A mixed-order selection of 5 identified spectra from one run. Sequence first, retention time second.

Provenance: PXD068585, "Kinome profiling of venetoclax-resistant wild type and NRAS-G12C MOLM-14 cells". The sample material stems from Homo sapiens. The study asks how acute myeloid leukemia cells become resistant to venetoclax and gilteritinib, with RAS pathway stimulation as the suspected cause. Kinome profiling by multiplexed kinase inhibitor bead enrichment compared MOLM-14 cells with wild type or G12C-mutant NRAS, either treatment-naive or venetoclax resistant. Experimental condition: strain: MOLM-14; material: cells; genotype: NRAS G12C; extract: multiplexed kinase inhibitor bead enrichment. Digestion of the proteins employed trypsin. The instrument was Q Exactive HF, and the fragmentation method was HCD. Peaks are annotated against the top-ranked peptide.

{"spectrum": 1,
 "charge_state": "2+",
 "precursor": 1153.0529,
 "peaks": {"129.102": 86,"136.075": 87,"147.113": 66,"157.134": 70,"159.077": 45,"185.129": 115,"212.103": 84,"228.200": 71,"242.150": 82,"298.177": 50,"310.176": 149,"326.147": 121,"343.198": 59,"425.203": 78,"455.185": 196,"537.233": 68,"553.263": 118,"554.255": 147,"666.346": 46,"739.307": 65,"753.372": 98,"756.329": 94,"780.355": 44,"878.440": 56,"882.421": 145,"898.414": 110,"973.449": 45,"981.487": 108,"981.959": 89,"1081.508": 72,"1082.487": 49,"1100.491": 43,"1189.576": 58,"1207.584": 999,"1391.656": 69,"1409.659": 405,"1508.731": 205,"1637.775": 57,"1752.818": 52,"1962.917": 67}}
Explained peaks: 129.10 -> y1-H2O; 136.08 -> imm(Y); 147.11 -> y1; 157.13 -> a2; 159.08 -> internal-GT; 185.13 -> b2; 212.10 -> internal-PN; 242.15 -> b3; 310.18 -> y2; 326.15 -> internal-PNN; 343.20 -> b4; 425.20 -> y3; 553.26 -> y4; 554.26 -> internal-PNNEV; 666.35 -> y5; 753.37 -> y6; 756.33 -> internal-PNNEVW(+15.99); 780.36 -> b8-NH3; 878.44 -> b9-H2O; 882.42 -> y7; 973.45 -> y16-NH3(2+); 981.49 -> y8; 981.96 -> y16(2+); 1189.58 -> y10-H2O; 1207.58 -> y10; 1391.66 -> y11-H2O; 1409.66 -> y11; 1508.73 -> y12; 1637.78 -> y13; 1962.92 -> y16
Best hit: ALGTPNNEVW(+15.99)PEVESLQDYK 0.90
Eluted at 115.1 min

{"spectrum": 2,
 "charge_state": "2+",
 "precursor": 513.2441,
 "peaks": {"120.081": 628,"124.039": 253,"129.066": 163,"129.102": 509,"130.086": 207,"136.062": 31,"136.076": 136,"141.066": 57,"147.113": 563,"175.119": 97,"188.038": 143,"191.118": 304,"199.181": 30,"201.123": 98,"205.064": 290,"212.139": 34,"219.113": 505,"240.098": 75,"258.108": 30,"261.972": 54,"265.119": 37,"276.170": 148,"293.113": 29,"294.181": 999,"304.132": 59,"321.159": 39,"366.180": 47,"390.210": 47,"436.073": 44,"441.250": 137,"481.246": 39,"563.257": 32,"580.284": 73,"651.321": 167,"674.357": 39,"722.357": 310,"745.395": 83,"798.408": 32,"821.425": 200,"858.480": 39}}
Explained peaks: 141.07 -> b2-CH4SO; 175.12 -> y1; 205.06 -> b2; 304.13 -> b3; 390.21 -> y3; 481.25 -> p-CH4SO(2+); 563.26 -> y4-NH3; 580.28 -> y4; 651.32 -> y5; 722.36 -> y6; 821.43 -> y7
Best hit: GM(+15.99)VAAW(+3.99)SQR 0.90
Eluted at 35.6 min

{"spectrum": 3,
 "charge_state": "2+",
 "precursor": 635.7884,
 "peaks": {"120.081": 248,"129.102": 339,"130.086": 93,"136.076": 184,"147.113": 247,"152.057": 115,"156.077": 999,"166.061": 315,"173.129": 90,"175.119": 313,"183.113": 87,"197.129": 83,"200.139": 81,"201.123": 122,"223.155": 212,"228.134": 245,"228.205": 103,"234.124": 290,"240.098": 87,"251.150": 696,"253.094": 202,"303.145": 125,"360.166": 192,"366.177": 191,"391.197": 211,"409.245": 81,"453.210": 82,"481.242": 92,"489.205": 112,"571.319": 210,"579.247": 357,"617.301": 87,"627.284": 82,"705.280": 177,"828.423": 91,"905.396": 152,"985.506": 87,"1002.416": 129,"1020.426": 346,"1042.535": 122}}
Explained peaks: 120.08 -> imm(F); 156.08 -> y1; 173.13 -> internal-SI-CO; 183.11 -> internal-SI-H2O; 201.12 -> internal-SI; 223.16 -> a2; 251.15 -> b2; 253.09 -> internal-HD; 303.15 -> y2; 360.17 -> y3; 366.18 -> b3; 453.21 -> b4; 489.21 -> y4; 579.25 -> y10(2+); 705.28 -> y6; 905.40 -> y8; 1002.42 -> y9-H2O; 1020.43 -> y9
Best hit: LHDSISEEGFH 0.99
Eluted at 51.2 min

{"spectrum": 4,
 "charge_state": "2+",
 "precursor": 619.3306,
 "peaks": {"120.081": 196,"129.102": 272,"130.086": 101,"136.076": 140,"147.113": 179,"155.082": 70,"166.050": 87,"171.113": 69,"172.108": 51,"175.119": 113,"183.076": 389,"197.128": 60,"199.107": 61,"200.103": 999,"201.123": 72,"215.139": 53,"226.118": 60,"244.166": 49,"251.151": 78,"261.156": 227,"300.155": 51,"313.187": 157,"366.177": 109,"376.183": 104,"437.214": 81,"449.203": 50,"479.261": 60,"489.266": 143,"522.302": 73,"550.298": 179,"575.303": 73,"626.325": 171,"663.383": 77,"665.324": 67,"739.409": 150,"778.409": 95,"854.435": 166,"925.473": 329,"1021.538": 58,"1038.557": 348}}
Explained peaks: 129.10 -> y1-H2O; 130.09 -> y1-NH3; 147.11 -> y1; 172.11 -> a2; 183.08 -> b2-NH3; 200.10 -> b2; 251.15 -> internal-LH; 261.16 -> y2; 300.16 -> internal-LAD; 313.19 -> b3; 366.18 -> internal-DLH; 376.18 -> y3; 437.21 -> internal-ADLH; 479.26 -> internal-DLHL; 489.27 -> y4; 575.30 -> y10-NH3(2+); 626.33 -> y5; 739.41 -> y6; 854.44 -> y7; 925.47 -> y8; 1021.54 -> y9-NH3; 1038.56 -> y9
Best hit: AQLADLHLDNK 0.99
Eluted at 87.2 min

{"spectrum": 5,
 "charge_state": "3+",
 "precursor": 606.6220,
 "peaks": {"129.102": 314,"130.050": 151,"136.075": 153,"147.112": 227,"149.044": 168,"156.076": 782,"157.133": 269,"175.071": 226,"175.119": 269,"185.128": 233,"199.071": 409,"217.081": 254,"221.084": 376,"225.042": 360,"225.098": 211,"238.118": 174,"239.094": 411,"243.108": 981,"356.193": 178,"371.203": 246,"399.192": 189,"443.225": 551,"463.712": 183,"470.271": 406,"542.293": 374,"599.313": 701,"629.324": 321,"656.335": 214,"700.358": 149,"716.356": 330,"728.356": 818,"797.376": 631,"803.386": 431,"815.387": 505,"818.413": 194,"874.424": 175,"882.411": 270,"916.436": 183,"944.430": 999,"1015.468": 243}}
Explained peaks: 156.08 -> y1; 175.07 -> internal-SS; 199.07 -> internal-ES-H2O; 217.08 -> internal-ES; 225.10 -> y2-H2O; 243.11 -> y2; 356.19 -> y3; 371.20 -> b3; 399.19 -> b7-H2O(2+); 443.23 -> y4; 463.71 -> b8-H2O(2+); 470.27 -> b4; 542.29 -> y5; 599.31 -> b5; 629.32 -> y6; 700.36 -> a6; 716.36 -> y7; 728.36 -> b6; 797.38 -> b7-H2O; 803.39 -> y8; 815.39 -> b7; 874.42 -> y9; 916.44 -> a8; 944.43 -> b8; 1015.47 -> b9
Best hit: RVDVEESEASSSVSISH 0.99
Eluted at 56.3 min